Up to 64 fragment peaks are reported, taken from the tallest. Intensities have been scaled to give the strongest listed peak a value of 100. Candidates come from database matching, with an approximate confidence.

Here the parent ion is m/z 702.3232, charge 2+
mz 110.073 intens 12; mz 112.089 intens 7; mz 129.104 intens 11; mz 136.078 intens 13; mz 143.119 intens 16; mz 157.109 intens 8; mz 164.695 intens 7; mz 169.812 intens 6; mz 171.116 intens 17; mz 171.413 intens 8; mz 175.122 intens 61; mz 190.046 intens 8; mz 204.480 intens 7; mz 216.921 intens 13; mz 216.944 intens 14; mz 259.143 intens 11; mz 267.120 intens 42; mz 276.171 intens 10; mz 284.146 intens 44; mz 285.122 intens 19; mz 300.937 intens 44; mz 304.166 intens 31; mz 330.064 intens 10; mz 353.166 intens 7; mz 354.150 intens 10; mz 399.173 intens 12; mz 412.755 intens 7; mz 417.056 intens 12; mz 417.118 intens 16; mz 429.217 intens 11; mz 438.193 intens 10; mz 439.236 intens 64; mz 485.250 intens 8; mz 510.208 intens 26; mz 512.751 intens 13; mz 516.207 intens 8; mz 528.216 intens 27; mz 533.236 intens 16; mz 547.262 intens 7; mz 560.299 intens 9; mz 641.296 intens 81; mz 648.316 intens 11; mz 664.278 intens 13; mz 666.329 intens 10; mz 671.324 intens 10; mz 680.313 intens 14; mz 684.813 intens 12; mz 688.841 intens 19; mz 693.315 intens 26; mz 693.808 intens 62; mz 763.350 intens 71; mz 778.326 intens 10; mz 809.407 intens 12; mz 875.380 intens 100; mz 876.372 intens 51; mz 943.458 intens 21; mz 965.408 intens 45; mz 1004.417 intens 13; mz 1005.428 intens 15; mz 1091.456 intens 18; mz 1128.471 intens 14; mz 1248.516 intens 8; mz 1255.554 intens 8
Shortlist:
#1 RFNETN[+0.9840]SDYTR [99%]
PTMs: deamidation on N6
Calculated mass: 1402.6113 Da
Mass error: +14.6 ppm
Matched intensity: 37%
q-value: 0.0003
Observed mass: 1402.632 Da
Annotated peaks: 175.122 -> y1 | 276.171 -> y2 | 439.236 -> y3 | 641.296 -> y5 | 547.262 -> b4 | 648.316 -> b5 | 763.350 -> b6 | 965.408 -> b8 | 1128.471 -> b9 | 157.109 -> y1-H2O | 259.143 -> y2-NH3 | 693.315 -> precursor-H2O++ | 693.808 -> precursor-NH3++ | 112.089 -> imm(R-NH3) | 136.078 -> imm(Y)

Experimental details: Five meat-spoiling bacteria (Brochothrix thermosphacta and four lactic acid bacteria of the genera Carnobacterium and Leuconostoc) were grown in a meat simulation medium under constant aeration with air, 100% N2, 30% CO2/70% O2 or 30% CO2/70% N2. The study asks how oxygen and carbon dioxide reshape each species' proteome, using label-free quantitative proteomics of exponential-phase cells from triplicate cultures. The sample: material: bacterial cells; medium: meat simulation medium; time: exponential growth phase. The digestion used trypsin. Measured on Q Exactive HF-X (HCD).